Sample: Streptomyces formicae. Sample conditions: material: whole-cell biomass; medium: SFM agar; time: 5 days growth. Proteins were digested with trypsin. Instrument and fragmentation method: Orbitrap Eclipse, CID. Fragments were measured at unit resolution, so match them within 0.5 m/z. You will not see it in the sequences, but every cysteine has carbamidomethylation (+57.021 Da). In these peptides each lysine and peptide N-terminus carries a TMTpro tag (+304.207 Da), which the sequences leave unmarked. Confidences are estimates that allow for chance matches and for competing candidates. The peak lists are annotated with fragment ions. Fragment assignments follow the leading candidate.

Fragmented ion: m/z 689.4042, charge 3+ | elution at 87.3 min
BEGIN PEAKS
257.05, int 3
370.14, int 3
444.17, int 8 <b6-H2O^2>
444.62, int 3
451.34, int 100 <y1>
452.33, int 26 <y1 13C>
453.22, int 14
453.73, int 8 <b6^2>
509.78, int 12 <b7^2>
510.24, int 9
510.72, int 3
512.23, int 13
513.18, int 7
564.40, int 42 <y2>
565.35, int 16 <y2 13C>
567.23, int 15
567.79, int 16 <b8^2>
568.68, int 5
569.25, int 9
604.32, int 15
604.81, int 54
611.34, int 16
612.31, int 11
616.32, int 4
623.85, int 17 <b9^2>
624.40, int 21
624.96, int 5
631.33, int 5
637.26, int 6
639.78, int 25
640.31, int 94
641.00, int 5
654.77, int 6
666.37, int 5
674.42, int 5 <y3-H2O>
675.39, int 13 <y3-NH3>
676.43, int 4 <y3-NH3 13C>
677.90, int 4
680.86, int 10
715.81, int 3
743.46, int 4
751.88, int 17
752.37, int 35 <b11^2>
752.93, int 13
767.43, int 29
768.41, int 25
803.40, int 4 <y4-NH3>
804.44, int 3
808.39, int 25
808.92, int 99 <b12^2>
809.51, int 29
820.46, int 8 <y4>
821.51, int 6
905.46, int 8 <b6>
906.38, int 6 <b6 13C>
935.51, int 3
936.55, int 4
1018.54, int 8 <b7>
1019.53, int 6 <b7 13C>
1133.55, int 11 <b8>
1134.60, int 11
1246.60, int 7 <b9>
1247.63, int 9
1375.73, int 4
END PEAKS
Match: ALEDTALDLQQLK [0.99]
Chemical formula: C79[13C]14H158N18[15N]4O29 | Theoretical neutral mass: 2065.1916 Da | Cleavages seen: 6 of 12 | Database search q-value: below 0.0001 | Source protein: SWF/SNF family helicase (KY5_0551, A0A291Q1G8) | Organism: Streptomyces formicae